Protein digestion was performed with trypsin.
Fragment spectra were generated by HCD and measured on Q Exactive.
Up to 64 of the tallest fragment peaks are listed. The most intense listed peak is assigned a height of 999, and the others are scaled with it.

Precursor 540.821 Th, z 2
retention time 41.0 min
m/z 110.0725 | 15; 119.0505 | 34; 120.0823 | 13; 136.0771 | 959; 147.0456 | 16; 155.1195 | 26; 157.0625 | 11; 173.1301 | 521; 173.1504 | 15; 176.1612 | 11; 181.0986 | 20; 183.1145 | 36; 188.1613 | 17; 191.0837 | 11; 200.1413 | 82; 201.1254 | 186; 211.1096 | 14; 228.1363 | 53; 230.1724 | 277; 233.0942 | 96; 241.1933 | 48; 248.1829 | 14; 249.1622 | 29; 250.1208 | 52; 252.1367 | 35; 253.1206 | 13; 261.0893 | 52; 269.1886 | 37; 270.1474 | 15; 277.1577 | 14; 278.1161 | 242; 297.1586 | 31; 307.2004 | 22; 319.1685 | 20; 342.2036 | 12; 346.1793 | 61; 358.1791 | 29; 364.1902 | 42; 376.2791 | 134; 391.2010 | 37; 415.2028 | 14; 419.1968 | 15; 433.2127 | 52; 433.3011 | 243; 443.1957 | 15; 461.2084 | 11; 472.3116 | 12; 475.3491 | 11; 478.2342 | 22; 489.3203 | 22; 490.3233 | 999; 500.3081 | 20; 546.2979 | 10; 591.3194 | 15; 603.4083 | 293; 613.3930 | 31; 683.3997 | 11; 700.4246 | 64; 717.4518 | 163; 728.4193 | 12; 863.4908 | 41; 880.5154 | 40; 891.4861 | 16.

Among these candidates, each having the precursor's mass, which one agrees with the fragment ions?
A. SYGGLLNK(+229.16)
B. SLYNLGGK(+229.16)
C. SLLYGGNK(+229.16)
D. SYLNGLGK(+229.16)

B

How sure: 99%
Fragment matches:
imm(Y) 136.0771
a2 173.1301
b2-H2O 183.1145
internal NL-CO 200.1413
b2 201.1254
internal NL 228.1363
whole tag 230.1724
internal LY-CO 249.1622
internal YN-CO 250.1208
internal LY 277.1577
internal YN 278.1161
b3-H2O 346.1793
b3 364.1902
y1 376.2791
internal LYN 391.2010
y2 433.3011
b4-NH3 461.2084
y3-H2O 472.3116
b4 478.2342
y3 490.3233
b5 591.3194
y4 603.4083
y5-NH3 700.4246
y5 717.4518
y6-NH3 863.4908
y6 880.5154